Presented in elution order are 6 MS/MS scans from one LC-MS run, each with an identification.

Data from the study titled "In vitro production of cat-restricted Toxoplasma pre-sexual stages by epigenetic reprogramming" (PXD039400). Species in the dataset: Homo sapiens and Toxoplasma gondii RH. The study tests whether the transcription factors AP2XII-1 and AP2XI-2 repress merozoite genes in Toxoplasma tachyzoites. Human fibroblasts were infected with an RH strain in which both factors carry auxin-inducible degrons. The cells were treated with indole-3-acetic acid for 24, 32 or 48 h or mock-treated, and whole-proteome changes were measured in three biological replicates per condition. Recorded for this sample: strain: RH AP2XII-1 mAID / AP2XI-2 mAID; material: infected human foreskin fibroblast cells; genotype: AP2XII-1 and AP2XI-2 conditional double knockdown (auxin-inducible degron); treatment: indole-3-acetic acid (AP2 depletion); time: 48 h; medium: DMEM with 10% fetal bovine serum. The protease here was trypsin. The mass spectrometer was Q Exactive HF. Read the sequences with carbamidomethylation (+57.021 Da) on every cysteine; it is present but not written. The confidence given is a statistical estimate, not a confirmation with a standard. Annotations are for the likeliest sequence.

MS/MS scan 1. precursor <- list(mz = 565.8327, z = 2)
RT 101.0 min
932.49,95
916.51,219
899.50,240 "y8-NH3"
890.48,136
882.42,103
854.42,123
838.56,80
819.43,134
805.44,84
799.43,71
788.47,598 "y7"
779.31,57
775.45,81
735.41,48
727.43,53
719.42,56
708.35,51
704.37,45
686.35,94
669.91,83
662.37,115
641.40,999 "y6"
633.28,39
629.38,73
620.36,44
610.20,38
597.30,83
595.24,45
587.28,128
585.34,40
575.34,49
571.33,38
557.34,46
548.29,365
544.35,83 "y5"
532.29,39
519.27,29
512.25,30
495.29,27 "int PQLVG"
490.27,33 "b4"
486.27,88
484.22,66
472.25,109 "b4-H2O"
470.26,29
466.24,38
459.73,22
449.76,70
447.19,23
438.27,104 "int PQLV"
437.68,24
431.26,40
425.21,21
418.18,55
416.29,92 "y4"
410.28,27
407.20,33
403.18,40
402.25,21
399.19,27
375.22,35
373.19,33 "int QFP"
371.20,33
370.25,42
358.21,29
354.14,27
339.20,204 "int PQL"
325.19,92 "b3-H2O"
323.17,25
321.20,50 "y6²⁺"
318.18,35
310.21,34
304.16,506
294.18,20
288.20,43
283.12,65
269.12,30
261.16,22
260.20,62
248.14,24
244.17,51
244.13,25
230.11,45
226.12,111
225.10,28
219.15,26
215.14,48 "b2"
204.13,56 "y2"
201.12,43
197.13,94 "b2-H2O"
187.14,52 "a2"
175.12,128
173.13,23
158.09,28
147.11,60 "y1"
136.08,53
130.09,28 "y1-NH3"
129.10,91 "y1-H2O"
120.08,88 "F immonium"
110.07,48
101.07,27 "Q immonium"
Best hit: LTQFPQLVGK
Confidence: very strong
Bonds covered: 7 of 9; Protein match: DnaJ domain-containing protein (BN1205_044750, V4ZD10); Position in protein: 639-648; Species: Toxoplasma gondii

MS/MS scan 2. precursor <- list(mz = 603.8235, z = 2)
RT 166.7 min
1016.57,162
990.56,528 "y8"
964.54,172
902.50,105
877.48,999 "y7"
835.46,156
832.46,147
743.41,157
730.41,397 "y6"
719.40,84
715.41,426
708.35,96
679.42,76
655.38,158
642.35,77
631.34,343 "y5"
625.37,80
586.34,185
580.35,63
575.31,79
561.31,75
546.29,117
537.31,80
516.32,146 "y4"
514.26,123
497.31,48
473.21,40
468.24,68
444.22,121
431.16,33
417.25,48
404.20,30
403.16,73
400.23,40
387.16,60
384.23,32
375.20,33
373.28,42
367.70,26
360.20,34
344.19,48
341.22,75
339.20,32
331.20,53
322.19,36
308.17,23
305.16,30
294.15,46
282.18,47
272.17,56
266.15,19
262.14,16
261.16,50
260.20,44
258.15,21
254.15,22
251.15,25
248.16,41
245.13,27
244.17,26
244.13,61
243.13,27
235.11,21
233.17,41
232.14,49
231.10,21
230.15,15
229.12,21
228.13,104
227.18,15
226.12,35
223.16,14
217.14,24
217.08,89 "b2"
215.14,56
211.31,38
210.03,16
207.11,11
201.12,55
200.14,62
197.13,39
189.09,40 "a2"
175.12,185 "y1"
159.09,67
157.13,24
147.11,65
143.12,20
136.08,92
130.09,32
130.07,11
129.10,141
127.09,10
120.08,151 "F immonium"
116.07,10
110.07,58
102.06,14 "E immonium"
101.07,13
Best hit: SEIFVDVLER
Confidence: very strong
Bonds covered: 6 of 9; Protein match: Clathrin coat assembly protein, putative (BN1205_040890, B9QKM4); Position in protein: 248-257; Species: Toxoplasma gondii

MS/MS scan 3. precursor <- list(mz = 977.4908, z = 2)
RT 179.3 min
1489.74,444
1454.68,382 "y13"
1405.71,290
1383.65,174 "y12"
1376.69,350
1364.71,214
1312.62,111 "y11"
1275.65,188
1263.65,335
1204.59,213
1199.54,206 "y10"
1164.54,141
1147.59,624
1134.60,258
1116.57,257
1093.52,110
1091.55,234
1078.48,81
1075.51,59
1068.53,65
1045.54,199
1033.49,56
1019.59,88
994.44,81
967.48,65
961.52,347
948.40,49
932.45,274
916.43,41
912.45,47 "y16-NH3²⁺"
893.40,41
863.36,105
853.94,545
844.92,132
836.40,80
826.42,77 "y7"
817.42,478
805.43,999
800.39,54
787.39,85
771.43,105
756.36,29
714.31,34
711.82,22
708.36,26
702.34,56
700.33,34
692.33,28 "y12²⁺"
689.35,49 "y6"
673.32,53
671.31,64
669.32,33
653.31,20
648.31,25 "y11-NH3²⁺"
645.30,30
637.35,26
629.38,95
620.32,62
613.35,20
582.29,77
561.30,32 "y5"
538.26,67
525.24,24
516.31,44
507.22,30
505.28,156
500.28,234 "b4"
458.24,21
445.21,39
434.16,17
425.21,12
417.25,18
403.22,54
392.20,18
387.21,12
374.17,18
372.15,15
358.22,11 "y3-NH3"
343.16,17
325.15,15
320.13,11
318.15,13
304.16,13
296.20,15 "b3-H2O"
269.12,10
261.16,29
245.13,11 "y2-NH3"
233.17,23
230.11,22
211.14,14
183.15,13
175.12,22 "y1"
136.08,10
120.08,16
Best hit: LSLWAALDEEHQGEISR
Confidence: strong
Bonds covered: 8 of 16; Protein match: Putative transmembrane protein (BN1205_025230, V4Z655); Position in protein: 1088-1104; Species: Toxoplasma gondii
Apparently also in the isolation window: LPFFDESGTVASSTLTQGEGVPAHPVER (3+), giving b2 211.14, y2 304.16, b4 505.28, y7 805.43, b8 893.40, y9 961.52, b10 1093.52, y11 1147.59, y12 1275.65, y13 1376.69

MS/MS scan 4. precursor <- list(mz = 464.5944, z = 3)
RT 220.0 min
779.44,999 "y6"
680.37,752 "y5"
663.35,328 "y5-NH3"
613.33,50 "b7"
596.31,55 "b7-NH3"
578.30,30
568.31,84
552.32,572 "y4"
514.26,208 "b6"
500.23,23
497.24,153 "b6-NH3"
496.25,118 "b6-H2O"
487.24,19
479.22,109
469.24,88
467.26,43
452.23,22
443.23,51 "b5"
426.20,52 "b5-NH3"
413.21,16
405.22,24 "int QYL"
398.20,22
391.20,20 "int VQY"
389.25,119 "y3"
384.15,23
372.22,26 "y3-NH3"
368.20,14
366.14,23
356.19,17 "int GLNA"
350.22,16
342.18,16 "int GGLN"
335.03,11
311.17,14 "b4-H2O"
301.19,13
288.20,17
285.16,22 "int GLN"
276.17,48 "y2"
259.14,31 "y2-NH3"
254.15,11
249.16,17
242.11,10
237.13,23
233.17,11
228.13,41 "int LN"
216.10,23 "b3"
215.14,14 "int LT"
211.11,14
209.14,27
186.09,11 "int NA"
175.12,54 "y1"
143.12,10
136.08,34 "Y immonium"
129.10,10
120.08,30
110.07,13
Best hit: TGGLNAVVQYLTR
Confidence: very strong
Bonds covered: 9 of 12

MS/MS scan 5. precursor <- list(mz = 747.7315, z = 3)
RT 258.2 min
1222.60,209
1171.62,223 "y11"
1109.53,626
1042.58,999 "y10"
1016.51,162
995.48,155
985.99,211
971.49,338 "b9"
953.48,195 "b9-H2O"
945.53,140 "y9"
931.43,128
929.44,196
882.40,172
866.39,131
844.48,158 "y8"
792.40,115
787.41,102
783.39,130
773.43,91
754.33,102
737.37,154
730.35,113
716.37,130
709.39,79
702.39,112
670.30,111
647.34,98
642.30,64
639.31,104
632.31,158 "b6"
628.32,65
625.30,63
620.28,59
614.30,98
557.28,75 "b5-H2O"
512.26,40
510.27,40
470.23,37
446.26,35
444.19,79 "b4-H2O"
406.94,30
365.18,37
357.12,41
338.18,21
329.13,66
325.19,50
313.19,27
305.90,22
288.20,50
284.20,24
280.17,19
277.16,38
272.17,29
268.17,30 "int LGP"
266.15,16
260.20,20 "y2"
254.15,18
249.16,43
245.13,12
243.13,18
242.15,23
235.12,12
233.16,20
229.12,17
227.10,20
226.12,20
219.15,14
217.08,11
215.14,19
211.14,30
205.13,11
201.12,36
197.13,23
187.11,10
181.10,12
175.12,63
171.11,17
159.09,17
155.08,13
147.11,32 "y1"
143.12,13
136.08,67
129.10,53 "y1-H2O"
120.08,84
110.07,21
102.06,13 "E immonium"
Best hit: CSITLGPIEVEPTAAEEALLK
Confidence: very strong
Bonds covered: 8 of 20

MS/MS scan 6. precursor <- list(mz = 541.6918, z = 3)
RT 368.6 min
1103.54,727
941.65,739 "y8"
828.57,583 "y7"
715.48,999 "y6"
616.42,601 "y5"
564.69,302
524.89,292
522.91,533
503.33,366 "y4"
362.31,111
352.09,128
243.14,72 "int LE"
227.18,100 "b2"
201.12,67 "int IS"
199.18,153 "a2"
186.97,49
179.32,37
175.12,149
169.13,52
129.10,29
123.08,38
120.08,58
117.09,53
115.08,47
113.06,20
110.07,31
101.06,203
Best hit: LLEVVQLLVISLKR
Confidence: strong
Bonds covered: 6 of 13; Protein match: Adaptin N terminal region domain-containing protein (BN1205_082960, B9QDX9); Position in protein: 143-156; Species: Toxoplasma gondii